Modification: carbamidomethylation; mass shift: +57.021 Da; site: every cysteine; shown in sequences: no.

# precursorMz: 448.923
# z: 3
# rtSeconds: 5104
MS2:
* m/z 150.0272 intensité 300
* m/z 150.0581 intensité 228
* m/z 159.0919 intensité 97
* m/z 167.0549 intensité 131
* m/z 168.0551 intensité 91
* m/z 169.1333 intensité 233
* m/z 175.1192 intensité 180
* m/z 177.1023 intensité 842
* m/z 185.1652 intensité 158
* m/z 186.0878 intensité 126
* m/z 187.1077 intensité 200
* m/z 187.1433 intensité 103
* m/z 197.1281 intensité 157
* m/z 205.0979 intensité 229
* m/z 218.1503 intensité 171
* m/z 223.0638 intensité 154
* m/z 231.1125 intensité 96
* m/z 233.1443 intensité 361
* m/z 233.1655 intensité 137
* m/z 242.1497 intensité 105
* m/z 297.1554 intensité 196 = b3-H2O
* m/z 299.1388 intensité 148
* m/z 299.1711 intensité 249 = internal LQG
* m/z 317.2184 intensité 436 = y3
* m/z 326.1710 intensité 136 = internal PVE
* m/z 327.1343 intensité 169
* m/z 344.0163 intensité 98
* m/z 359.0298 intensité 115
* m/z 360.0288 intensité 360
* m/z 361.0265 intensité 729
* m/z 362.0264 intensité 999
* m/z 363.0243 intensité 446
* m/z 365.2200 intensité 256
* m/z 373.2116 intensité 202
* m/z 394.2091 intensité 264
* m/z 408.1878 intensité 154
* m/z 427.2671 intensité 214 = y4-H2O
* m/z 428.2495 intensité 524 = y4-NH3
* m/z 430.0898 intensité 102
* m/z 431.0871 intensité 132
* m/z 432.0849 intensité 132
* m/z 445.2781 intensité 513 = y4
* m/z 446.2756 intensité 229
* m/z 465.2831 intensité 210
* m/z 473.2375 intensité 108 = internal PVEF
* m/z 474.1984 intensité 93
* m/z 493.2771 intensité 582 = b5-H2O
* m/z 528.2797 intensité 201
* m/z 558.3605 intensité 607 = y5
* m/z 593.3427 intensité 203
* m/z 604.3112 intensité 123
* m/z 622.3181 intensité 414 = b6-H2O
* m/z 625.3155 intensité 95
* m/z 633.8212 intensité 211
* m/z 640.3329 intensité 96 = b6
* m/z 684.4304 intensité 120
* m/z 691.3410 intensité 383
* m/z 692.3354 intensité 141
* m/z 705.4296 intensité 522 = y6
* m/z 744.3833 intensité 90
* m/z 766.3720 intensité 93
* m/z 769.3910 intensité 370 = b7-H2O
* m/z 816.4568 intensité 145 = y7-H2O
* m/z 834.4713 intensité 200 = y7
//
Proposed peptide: EGKPVEFLQGIK (confidence 90%)
Mods: none | Molecular formula: C62H101N15O18 | Intensity explained: 33% | Backbone bonds with an ion: 5 of 11 | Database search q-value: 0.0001 | Species: Aquifex aeolicus | Observed mass: 1343.747 Da

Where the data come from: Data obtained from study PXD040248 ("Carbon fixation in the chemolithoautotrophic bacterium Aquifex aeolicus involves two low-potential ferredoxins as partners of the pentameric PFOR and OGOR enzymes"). The biological source of the sample is Aquifex aeolicus. Sample conditions: strain: VF5; material: cells; medium: SME mineral medium with thiosulfate under H2/CO2; time: late exponential phase; extract: total protein extract (5% SDS), S-Trap digestion. The digestion used trypsin. Which instrument and fragmentation? Q Exactive and HCD.